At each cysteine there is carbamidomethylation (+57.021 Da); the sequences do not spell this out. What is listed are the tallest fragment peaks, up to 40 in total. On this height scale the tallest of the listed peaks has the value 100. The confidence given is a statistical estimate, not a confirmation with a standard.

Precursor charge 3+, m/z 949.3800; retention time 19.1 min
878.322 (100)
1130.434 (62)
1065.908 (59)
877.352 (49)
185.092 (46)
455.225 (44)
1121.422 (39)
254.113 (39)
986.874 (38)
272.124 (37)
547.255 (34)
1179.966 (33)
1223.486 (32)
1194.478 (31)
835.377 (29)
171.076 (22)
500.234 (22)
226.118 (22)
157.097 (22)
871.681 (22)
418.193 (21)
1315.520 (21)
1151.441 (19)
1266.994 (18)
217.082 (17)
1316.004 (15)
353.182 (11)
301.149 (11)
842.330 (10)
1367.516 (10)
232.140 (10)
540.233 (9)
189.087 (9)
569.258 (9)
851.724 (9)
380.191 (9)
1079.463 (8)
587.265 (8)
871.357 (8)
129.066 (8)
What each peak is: PS-CO internal at 157.097 | PS internal at 185.092 | a2 at 189.087 | b2 at 217.082 | y2 at 232.140 | PSS-H2O internal at 254.113 | PSS internal at 272.124 | y7 2+ at 418.193 | PSSVE internal at 500.234 | y9 2+ at 540.233 | y5 at 547.255 | b6-H2O at 569.258 | b6 at 587.265 | y7 at 835.377 | y14 2+ at 842.330 | y23 3+ at 877.352 | y16 2+ at 986.874 | y18 2+ at 1065.908 | y9 at 1079.463 | y19-H2O 2+ at 1121.422 | y19 2+ at 1130.434 | y20 2+ at 1179.966 | y10 at 1194.478 | y21 2+ at 1223.486 | y22 2+ at 1266.994 | y23 2+ at 1315.520
Possible sequences:
1) TDPSSVEGTCEECSIDEDCKSNNGR, probability 99%
PTMs: only the fixed ones; Chemical formula: C107H172N34O51S3; Intensity explained: 70%; Backbone bonds with an ion: 13 of 24

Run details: The biological material was derived from Homo sapiens. Fragmentation method: HCD.